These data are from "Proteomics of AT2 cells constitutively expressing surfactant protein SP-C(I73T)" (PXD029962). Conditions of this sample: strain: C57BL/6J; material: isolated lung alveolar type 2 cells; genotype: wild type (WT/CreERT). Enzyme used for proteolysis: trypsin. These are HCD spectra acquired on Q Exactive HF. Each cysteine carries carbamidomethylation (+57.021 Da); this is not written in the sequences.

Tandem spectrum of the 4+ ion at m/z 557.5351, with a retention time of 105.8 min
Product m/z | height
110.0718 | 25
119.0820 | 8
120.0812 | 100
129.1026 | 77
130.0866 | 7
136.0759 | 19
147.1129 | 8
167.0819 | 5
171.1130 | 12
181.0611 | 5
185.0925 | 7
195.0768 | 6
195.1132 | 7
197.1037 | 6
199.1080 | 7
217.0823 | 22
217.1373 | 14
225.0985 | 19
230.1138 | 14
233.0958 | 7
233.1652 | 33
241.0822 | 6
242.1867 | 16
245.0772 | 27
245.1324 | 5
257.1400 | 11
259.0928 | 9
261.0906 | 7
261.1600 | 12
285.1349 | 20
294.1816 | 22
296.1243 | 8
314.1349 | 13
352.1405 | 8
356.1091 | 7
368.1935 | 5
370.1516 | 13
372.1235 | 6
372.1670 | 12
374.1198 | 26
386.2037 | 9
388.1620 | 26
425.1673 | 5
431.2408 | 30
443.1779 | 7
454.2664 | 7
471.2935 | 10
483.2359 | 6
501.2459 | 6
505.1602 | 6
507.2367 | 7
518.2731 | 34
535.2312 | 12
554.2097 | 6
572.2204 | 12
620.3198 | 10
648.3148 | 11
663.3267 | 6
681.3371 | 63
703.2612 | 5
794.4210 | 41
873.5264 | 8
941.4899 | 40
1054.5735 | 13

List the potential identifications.
- LKTQPTDEEMLFIYSHFK 0.99

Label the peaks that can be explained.
120.0812 = imm F, 129.1026 = y1-H2O, 681.3371 = y5, 794.4210 = y6, 941.4899 = y7, 518.2731 = y4, 233.1652 = int. LF-CO, 431.2408 = y3, 245.0772 = int. DE, 388.1620 = int. YSH, 374.1198 = int. DEE, 110.0718 = imm H, 294.1816 = y2, 217.0823 = int. TD, 285.1349 = int. HF, 136.0759 = imm Y, 225.0985 = int. SH, 242.1867 = b2, 230.1138 = int. TQ, 217.1373 = int. ML-CO, 314.1349 = int. PTD, 1054.5735 = y8, 370.1516 = int. YSH-H2O, 372.1670 = int. SHF, 261.1600 = int. LF, 535.2312 = int. YSHF, 572.2204 = int. PTDEE, 171.1130 = int. PT-CO, 257.1400 = int. HF-CO, 471.2935 = b4, 259.0928 = int. EE, 296.1243 = int. PTD-H2O, 147.1129 = y1, 454.2664 = b4-NH3, 233.0958 = int. EM-CO, 261.0906 = int. EM, 130.0866 = y1-NH3, 356.1091 = int. DEE-H2O, 199.1080 = int. PT, 443.1779 = int. PTDE, 505.1602 = int. DEEM, 241.0822 = int. EE-H2O, 197.1037 = int. SH-CO, 501.2459 = y4-NH3, 663.3267 = y5-H2O, 703.2612 = int. PTDEEM, 245.1324 = int. ML

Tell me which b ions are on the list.
b2 and b4.

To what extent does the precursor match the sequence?
m/z calculated: 557.5330. Resulting error: +3.7 ppm.

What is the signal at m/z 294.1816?
It is y2 at m/z 294.1816: the last 2 residues (FK), charge 1+.

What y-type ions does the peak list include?
y1, y2, y3, y4, y5, y6, y7 and y8.